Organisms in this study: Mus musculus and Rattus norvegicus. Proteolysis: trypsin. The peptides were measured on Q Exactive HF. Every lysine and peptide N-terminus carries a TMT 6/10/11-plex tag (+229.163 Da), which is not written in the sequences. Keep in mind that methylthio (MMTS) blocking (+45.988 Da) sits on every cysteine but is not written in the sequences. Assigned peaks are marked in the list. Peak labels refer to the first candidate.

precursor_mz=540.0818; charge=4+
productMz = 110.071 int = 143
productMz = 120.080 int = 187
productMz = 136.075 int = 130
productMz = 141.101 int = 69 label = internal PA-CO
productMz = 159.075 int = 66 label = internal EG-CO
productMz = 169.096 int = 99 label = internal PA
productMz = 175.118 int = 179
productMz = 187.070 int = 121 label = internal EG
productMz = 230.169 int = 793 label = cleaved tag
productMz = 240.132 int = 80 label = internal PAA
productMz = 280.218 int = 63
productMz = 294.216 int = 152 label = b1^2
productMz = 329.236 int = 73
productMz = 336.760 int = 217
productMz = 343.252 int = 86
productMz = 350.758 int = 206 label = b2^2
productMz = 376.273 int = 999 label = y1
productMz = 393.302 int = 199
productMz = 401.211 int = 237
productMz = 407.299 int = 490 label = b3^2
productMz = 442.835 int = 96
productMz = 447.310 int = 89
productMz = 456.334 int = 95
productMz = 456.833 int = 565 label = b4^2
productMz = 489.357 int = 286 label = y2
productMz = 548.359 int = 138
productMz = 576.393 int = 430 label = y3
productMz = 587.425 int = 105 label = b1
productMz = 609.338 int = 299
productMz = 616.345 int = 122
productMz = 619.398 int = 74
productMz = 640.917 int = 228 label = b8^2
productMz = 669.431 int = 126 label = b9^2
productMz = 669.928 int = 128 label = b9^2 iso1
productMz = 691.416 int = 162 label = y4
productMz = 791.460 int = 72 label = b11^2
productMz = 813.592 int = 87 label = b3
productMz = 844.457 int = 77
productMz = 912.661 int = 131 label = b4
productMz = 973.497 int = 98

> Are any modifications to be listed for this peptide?
No modification to report.

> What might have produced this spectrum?
KLLVPAAEGEDSLK
Posterior probability: 99%
Competing matches: n/a

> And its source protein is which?
KH domain-containing RNA-binding protein QKI (Qki, Q9QYS9, Mus musculus), residues 177 to 190 (other genes whose proteins hold it: 2).